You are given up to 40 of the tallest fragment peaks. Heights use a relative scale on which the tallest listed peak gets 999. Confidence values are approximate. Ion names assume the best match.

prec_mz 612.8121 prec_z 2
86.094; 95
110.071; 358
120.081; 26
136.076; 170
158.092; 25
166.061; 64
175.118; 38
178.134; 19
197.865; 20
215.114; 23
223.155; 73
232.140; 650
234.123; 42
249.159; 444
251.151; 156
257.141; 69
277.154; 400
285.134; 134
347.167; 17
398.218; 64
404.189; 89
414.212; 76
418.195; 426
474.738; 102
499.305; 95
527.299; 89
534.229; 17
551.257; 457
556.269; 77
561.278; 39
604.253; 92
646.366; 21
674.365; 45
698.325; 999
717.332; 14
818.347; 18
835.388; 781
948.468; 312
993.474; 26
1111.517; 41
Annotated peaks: y1 +R (175.118) | y2 +G (232.140) | y3 +D (347.167) | y4 +G (404.189) | y5 +F (551.257) | y6 +F (698.325) | y7 +H (835.388) | y7²⁺ (418.195) | y8 +I (948.468) | y8²⁺ (474.738) | y9²⁺ +Y (556.269) | b2 +IY (277.154) | b4 +IH (527.299) | b5 +F (674.365) | b8 +FGD (993.474) | y1-NH3 (158.092) | y2-NH3 (215.114) | y5-NH3 (534.229) | a2 (249.159) | a4 (499.305) | internal-IH-CO (223.155) | internal-IH (251.151) | internal-HF-CO (257.141) | internal-HF (285.134) | internal-IHF (398.218) | internal-YIH (414.212) | internal-YIHF (561.278) | immonium H (110.071) | immonium F (120.081) | immonium Y (136.076)
Likeliest peptide: IYIHFFGDGR (99%)
Formula: C59H81N15O14 | Theoretical neutral mass: 1223.6087 Da | Error: +0.7 ppm | Explained intensity: 94% | Bonds covered: 9 of 9 | Measured neutral mass: 1223.610 Da | Stretches of unproven order: none

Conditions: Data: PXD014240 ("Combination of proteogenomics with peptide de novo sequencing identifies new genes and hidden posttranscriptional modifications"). Derived from Sordaria macrospora. Sample conditions: strain: R19027 (wild type); genotype: wild type; genome: PRJNA391581; material: mycelium; time: 7 days; medium: BMM liquid medium; method: trypsin digestion, pH 8. Protease: trypsin.